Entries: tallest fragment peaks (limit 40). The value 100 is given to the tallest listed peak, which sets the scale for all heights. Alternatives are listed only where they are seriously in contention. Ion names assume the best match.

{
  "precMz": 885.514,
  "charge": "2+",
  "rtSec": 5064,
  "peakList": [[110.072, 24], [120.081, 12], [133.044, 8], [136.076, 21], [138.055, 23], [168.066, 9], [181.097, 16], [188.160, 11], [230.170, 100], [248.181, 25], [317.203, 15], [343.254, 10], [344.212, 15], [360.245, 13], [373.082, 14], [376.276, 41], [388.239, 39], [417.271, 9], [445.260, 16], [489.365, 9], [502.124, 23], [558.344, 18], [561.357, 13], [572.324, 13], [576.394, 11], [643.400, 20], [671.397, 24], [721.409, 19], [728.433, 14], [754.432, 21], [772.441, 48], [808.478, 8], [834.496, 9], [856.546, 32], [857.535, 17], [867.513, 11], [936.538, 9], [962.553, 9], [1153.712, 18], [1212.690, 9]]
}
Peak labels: {"y1": 376.276, "y2": 489.365, "y3": 576.394, "y5": 808.478, "y6": 936.538, "y8": 1212.690, "b1": 344.212, "b2": 445.260, "b3": 558.344, "b4": 721.409, "b5": 834.496, "b6": 962.553, "a2": 417.271, "immonium Y": 136.076, "whole tag": 230.170}
Shortlist:
1. (tmt)-NTLYLQMTSLK(tmt) | likely, 75%
2. anything else | long shot, 25%
Precursor neutral mass: 1769.013 Da

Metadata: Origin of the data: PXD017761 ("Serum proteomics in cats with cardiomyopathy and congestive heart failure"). The biological source of the sample is Felis catus. Sample details: material: serum. Protease for the digest: trypsin. The mass spectrometer was Q Exactive.